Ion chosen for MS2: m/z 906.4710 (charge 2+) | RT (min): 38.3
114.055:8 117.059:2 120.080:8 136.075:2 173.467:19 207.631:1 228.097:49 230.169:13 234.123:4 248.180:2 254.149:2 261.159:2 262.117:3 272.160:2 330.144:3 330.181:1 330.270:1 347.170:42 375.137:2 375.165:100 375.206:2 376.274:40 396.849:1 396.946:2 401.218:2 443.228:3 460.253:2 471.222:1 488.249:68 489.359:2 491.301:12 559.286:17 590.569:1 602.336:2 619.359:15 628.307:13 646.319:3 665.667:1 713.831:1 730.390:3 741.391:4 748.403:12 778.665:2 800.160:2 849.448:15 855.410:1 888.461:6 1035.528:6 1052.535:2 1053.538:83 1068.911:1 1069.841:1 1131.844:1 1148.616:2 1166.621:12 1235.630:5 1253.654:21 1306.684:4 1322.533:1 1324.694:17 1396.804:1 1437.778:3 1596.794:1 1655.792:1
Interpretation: [Acetyl]-ANFLASIFGTEQDK[TMT6plex]
Est. probability: 0.99
Calculated monoisotopic mass: 1810.9304 Da
Bonds covered: 12 of 13
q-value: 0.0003
From protein: Putative splicing factor (CTHT_0056140, G0SC69)
Taxon: Chaetomium thermophilum
Peak assignments: 376.27 y(1) +K[TMT6plex] | 491.30 y(2) +D | 619.36 y(3) +Q | 748.40 y(4) +E | 849.45 y(5) +T | 1053.54 y(7) +FG | 1166.62 y(8) +I | 1253.65 y(9) +S | 1324.69 y(10) +A | 1437.78 y(11) +L | 114.06 b(1) +[Acetyl]-A | 228.10 b(2) +N | 375.17 b(3) +F | 488.25 b(4) +L | 559.29 b(5) +A | 646.32 b(6) +S | 602.34 y(3)-NH3 | 730.39 y(4)-H2O | 1035.53 y(7)-H2O | 1148.62 y(8)-H2O | 1306.68 y(10)-H2O | 471.22 b(4)-NH3 | 628.31 b(6)-H2O | 741.39 b(7)-H2O | 888.46 b(8)-H2O | 347.17 a(3) | 460.25 a(4) | 234.12 int. NF-CO | 254.15 int. LAS-H2O | 261.16 int. FL | 262.12 int. NF | 272.16 int. LAS | 120.08 imm F | 230.17 intact tag

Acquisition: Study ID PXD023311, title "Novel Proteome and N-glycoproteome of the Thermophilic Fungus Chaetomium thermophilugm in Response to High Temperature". Sample origin: Thermochaetoides thermophila. Experimental condition: strain: CGMCC 3.17990; material: mycelium; medium: CCM medium; time: 3 days growth; temperature: 30, 50 and 55 °C mixed in one TMT set; fraction: 6. The protein sample was treated with trypsin for digestion. Fragmentation: HCD; instrument: Q Exactive Plus.